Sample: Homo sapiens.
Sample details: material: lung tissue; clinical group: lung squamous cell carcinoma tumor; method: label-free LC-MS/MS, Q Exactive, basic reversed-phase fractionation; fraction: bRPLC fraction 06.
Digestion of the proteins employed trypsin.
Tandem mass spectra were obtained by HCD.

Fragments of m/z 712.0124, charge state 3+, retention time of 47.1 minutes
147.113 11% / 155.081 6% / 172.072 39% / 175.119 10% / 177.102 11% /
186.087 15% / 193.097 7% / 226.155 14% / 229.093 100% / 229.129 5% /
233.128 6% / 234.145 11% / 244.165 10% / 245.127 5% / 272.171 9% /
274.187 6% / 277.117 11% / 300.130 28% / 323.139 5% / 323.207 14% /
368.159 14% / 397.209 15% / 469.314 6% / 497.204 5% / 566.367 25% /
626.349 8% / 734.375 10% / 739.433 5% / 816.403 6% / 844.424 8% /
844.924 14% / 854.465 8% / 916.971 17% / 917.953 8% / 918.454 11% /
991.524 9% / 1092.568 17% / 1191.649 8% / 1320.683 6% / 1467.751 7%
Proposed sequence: [+43.0058]-GAGAFGYFEVTHDITKYSK, 0.99
Elemental formula: C98H140N24O30; Intensity explained: 67%; Cleavages seen: 15 of 18; Precursor neutral mass: 2133.015 Da; Residues whose order the peaks leave open: G1-A2, G6-Y7, T15-K16
Interpreted peaks:
147.113: y1
172.072: b2
229.093: b3
234.145: y2
277.117: int(FE)
300.130: b4
368.159: int(FGY)
397.209: y3
497.204: int(GYFE)
626.349: y5
734.375: y12++
739.433: y6
844.424: y14++
844.924: y14++ M+1
854.465: y7
917.953: y15++
918.454: y15++ M+1
991.524: y8
1092.568: y9
1191.649: y10
1320.683: y11
1467.751: y12